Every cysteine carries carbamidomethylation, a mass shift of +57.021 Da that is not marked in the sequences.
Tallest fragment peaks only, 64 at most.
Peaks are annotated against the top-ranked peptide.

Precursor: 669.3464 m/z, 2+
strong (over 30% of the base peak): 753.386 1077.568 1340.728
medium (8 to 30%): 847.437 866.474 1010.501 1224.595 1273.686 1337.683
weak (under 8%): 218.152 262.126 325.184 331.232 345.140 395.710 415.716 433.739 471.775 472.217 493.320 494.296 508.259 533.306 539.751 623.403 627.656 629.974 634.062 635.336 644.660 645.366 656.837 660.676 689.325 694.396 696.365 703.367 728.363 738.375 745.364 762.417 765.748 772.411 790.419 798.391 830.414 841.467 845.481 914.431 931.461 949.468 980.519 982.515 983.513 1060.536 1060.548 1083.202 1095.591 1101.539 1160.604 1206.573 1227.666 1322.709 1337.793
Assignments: 325.184 int(PNI) | 433.739 y8++ | 472.217 b4 | 533.306 y5 | 696.365 y6 | 753.386 y7 | 866.474 y8 | 980.519 y9 | 1060.548 y10-NH3 | 1077.568 y10 | 1160.604 y11-CH4SO | 1206.573 y11-H2O | 1224.595 y11 | 1337.683 p
Call: LM(+15.99)PNIGYGSNKK
Probability correct: 0.99
Other contenders: none
Modified residues: oxidation on M2 | Monoisotopic mass: 1336.6809 Da | Mass error: -2.0 ppm | Explained intensity: 42% | Protein: Large ribosomal subunit protein eL32 (Rpl32, P62911) | Order not shown by the fragments: G8-K12

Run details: Source organism: Mus musculus. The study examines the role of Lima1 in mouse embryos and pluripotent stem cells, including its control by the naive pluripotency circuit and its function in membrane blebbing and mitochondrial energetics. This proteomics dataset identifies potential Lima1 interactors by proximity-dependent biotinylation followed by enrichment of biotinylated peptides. Experimental condition: treatment: proximity-dependent biotinylation of Lima1 interactors; extract: anti-biotin antibody enrichment of biotinylated peptides. Peptides were produced with trypsin as the protease. The instrument used was timsTOF Pro. Note that fragments of known charge are reported as if singly charged.